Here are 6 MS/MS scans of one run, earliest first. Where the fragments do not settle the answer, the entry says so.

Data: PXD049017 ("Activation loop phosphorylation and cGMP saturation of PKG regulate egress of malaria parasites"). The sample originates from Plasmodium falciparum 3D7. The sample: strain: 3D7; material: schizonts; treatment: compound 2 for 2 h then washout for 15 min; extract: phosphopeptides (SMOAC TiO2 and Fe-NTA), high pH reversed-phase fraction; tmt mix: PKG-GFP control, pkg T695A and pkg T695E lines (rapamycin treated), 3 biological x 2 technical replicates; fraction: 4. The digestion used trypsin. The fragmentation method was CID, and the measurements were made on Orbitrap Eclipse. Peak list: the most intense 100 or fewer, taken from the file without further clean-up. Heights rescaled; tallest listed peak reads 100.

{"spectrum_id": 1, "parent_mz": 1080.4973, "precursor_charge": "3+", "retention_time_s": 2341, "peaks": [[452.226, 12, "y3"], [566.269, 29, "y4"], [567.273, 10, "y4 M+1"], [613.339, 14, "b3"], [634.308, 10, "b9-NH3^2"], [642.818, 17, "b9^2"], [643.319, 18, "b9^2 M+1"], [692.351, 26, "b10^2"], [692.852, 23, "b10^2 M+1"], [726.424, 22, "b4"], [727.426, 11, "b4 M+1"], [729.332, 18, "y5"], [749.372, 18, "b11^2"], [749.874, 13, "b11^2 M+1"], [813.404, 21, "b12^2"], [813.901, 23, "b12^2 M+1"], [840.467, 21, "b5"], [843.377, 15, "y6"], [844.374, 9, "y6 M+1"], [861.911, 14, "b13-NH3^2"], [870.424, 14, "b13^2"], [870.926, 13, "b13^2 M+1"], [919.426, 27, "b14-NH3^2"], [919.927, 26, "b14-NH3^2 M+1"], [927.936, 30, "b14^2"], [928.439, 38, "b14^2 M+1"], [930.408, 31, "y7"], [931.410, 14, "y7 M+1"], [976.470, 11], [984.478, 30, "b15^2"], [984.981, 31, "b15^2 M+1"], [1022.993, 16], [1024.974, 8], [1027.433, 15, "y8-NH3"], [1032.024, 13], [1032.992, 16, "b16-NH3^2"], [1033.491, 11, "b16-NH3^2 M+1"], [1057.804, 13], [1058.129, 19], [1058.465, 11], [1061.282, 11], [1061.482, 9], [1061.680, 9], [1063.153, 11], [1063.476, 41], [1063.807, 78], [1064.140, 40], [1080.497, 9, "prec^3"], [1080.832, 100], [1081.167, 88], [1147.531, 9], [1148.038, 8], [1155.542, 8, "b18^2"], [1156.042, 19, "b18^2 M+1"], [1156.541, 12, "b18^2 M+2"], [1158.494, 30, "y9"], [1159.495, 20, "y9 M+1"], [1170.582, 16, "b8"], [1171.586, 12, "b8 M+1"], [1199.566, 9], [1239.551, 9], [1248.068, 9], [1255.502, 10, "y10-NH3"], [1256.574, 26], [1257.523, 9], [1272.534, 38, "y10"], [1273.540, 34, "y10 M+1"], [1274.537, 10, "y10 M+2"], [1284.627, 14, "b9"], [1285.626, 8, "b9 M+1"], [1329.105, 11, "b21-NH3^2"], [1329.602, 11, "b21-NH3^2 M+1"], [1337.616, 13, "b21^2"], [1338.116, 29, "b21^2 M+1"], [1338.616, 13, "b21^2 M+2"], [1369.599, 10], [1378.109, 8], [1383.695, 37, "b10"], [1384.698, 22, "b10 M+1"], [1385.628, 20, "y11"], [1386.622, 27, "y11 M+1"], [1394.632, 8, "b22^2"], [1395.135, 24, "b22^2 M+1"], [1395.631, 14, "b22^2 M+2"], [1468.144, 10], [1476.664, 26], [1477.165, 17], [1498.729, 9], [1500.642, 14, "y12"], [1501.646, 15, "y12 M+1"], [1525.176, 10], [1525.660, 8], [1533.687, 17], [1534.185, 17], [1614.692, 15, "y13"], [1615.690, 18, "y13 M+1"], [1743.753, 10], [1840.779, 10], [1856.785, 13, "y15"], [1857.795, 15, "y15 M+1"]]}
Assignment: [TMTpro]-GHNINSNENVNQNDLNNNSNYNYNR
How sure: 99%
Matched intensity: 63%
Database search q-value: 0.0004

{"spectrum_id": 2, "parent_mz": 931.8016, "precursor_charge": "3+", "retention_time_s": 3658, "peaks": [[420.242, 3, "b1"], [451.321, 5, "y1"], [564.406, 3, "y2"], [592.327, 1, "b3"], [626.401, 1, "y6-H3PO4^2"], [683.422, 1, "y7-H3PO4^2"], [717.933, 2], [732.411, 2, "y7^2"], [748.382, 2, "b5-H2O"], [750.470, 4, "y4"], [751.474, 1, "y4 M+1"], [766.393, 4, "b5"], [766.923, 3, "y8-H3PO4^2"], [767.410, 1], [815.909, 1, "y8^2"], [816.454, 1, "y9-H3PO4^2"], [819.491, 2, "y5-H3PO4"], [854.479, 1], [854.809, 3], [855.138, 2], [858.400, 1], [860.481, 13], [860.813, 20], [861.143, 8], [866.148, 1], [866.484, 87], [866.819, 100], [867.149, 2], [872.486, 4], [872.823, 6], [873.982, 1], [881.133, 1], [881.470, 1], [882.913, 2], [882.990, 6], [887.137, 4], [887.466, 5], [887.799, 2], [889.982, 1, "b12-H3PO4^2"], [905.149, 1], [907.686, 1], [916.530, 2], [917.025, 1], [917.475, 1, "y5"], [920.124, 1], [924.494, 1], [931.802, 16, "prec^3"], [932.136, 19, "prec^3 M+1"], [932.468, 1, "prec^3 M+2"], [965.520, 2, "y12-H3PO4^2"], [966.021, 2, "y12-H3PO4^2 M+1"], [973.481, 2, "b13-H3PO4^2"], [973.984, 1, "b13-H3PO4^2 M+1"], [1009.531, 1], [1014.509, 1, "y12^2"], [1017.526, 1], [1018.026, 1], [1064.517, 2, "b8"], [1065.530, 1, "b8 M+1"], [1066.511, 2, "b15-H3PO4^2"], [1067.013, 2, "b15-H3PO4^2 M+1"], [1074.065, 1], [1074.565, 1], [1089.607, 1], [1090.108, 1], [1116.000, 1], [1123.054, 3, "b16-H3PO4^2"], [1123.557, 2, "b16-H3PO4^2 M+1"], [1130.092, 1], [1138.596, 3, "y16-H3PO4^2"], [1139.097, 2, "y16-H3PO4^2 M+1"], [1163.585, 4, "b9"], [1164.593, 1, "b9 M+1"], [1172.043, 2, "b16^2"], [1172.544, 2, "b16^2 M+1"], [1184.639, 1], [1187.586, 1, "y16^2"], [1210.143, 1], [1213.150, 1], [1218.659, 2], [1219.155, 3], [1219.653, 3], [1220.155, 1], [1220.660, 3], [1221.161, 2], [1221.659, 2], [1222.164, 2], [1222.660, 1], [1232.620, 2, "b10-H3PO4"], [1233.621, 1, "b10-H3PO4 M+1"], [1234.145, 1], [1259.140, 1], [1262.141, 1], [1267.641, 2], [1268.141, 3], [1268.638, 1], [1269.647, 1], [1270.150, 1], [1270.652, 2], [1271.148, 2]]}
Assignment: [TMTpro]-DATSSPSNVS[Phospho]NK[TMTpro]S[Phospho]GEIK[TMTpro]
How sure: 99%
Matched intensity: 25%
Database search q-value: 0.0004

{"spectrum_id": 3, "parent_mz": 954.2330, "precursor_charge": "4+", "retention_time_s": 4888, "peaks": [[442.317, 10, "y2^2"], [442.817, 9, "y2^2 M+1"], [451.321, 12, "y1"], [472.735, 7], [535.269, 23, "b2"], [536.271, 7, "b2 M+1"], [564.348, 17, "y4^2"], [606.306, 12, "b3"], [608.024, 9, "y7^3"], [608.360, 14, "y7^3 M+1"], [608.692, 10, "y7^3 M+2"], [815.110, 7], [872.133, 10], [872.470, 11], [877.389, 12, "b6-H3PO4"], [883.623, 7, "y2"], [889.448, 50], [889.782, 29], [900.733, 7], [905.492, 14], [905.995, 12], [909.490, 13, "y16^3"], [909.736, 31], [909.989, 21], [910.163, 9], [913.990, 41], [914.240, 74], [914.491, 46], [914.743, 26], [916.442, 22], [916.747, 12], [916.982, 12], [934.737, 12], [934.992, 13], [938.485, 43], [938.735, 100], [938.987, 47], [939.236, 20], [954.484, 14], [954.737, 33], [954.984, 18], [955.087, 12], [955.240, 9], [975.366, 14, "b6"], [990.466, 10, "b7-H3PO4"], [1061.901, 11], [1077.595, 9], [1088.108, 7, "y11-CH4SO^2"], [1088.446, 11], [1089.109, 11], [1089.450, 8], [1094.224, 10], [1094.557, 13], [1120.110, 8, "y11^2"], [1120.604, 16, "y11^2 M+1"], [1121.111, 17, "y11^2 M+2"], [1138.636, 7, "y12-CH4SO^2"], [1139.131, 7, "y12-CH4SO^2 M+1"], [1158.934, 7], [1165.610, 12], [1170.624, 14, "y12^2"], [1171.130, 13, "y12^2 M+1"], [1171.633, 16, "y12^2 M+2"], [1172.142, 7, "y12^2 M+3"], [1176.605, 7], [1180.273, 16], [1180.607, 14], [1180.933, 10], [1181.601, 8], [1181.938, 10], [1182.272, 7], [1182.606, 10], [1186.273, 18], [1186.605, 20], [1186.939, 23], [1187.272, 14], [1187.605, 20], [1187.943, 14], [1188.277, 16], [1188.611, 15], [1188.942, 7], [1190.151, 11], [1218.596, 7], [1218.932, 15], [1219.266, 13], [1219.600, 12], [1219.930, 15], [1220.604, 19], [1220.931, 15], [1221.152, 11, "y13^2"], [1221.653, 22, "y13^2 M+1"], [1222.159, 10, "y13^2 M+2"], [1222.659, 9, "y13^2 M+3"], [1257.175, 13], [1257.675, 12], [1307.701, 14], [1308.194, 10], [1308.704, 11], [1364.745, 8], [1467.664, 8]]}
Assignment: [TMTpro]-DDASS[Phospho]DILTATTSTNDM[Oxidation]K[TMTpro]DEDK[TMTpro]K[TMTpro]
How sure: 70%
Runners-up: [TMTpro]-DDAS[Phospho]SDILTATTSTNDM[Oxidation]K[TMTpro]DEDK[TMTpro]K[TMTpro] - 30%
Too few site-determining ions to place the modification firmly.

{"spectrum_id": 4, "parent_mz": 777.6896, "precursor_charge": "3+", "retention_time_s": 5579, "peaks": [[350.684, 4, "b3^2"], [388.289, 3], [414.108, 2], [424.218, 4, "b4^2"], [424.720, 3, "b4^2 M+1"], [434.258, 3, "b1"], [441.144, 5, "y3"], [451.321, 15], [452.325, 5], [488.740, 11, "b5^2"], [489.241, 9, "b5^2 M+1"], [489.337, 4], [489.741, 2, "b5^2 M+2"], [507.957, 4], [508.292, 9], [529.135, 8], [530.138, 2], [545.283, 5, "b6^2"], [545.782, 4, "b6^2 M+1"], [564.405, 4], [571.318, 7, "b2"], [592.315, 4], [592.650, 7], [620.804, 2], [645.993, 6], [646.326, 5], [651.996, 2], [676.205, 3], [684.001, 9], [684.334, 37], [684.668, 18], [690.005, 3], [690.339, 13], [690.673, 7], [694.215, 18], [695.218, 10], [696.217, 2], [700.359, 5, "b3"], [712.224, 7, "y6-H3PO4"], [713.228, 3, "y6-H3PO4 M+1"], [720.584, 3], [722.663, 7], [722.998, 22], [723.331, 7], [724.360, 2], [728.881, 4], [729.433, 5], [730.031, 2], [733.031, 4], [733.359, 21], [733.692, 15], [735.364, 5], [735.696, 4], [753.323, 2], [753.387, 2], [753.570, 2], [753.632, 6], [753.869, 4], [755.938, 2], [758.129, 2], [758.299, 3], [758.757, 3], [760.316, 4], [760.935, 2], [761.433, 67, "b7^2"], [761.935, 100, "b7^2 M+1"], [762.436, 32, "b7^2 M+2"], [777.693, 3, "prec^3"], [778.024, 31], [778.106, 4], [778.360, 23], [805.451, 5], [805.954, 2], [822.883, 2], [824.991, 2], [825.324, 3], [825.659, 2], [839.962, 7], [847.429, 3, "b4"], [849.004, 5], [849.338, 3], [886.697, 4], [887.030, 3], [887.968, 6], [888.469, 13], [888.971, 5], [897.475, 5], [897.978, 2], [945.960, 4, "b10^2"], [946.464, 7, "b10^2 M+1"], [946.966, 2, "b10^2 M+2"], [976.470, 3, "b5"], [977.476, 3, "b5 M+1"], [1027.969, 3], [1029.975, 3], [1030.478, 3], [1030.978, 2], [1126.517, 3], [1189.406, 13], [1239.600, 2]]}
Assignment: [TMTpro]-EHEFELK[TMTpro]SS[Phospho]DC[Carbamidomethyl]DF
How sure: 85%
Runners-up: [TMTpro]-EHEFELK[TMTpro]S[Phospho]SDC[Carbamidomethyl]DF - 10%
Too few site-determining ions to place the modification firmly.
Matched intensity: 37%
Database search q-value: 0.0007

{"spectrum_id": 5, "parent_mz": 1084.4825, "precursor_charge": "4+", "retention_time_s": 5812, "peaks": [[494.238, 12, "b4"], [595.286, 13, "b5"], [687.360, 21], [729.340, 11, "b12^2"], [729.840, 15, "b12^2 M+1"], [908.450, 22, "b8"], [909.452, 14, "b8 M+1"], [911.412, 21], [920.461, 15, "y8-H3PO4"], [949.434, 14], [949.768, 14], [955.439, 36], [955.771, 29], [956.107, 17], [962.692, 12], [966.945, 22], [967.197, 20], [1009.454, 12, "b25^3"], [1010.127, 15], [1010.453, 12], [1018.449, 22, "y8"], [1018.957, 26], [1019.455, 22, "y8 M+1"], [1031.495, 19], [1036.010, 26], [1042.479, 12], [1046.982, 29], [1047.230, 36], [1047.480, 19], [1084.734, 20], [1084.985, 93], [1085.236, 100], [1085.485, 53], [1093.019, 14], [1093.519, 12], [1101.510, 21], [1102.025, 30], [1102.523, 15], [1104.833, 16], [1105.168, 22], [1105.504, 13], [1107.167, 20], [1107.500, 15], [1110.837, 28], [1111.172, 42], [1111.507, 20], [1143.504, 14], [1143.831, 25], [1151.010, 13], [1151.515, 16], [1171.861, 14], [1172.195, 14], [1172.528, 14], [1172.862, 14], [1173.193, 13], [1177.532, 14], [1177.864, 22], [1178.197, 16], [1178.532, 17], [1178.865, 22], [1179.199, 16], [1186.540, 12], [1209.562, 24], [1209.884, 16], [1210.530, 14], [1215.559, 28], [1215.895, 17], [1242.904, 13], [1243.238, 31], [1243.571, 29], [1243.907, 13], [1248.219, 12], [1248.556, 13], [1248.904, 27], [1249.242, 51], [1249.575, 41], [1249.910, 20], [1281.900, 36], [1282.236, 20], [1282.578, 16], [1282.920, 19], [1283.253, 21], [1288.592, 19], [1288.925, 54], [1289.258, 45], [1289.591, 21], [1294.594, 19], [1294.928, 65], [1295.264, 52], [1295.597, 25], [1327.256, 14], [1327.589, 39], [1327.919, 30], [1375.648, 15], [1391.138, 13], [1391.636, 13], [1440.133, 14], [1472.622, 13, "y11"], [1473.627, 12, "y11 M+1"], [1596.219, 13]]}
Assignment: [Acetyl]-SNIHTLAEYRDDYAENTPFNRTPDYYQSQSS[Phospho]FVQR
How sure: 50%
Runners-up: [Acetyl]-SNIHTLAEYRDDYAENTPFNRTPDYYQSQS[Phospho]SFVQR - 35%
Too few site-determining ions to place the modification firmly.

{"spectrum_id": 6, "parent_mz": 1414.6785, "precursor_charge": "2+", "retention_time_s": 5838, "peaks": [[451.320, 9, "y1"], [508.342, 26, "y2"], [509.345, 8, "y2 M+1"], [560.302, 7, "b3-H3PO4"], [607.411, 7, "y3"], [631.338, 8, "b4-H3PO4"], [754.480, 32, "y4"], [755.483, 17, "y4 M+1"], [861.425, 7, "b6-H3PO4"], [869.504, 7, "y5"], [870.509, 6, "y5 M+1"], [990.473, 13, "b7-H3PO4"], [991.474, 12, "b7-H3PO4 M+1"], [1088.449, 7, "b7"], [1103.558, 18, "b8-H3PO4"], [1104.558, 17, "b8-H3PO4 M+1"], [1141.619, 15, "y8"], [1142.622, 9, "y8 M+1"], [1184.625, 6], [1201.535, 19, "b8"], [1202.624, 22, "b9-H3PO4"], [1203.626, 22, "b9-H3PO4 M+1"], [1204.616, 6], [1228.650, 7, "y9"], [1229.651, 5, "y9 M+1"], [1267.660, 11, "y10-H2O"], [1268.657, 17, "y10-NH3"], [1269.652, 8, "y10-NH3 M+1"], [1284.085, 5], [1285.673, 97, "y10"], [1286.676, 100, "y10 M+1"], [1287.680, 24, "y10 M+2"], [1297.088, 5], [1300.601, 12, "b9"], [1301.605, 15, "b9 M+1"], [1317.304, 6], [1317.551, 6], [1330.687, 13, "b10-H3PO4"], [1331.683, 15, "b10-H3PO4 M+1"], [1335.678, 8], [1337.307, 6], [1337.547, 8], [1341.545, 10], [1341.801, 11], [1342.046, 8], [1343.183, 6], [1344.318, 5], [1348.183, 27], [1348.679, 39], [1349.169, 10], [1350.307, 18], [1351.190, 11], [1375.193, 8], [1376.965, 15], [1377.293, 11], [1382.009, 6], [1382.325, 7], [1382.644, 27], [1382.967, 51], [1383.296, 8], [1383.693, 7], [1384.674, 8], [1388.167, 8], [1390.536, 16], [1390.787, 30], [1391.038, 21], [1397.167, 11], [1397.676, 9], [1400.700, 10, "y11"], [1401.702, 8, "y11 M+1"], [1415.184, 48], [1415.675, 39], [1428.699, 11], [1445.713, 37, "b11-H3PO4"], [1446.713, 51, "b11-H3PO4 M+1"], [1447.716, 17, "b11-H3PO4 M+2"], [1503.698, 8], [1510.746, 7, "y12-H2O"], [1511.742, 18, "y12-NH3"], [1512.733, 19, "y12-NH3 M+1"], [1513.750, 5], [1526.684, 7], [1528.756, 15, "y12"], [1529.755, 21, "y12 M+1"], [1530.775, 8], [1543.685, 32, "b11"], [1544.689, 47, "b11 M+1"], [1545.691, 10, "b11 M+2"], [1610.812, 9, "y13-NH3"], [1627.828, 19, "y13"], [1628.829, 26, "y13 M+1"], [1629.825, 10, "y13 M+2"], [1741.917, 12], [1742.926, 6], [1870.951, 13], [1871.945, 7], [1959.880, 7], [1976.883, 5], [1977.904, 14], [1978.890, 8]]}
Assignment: [TMTpro]-EGS[Phospho]ATEEIVQDGSGTNDFVGK[TMTpro]
How sure: 75%
Runners-up: [TMTpro]-EGSAT[Phospho]EEIVQDGSGTNDFVGK[TMTpro] - 25%
Too few site-determining ions to place the modification firmly.